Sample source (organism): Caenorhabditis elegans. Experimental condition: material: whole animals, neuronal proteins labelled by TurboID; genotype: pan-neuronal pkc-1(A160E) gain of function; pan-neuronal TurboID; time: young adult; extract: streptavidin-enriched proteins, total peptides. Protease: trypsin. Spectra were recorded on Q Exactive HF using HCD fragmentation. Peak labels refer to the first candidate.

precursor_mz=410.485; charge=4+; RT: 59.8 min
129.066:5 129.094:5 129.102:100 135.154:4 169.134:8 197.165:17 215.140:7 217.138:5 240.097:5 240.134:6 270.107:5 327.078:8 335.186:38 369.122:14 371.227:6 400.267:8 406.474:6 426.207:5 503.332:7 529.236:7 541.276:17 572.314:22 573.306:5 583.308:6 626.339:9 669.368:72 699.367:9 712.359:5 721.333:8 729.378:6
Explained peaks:
y1-H2O: 129.102
int PGD: 270.107
y6++: 335.186
b3: 371.227
y3: 400.267
int PGDR: 426.207
y5: 572.314
b5-NH3: 583.308
y11-NH3++: 626.339
y6: 669.368
y12++: 699.367
b6-NH3: 712.359
b6: 729.378
Peptide: KIEQTEKLPGDRPK
Posterior probability: 0.90
Modifications: none
Monoisotopic mass: 1637.9101 Da
Share of listed intensity explained: 68%
Backbone bonds with an ion: 6 of 13
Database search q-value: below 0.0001
From protein: Peptidyl-prolyl cis-trans isomerase 5 (cyn-5, P52013)
Location: 166-179
Species: Caenorhabditis elegans
Neutral mass: 1637.911 Da
Residues the ladder does not order: K1-I2, Q4-E6, K7-L8, G10-D11, R12-K14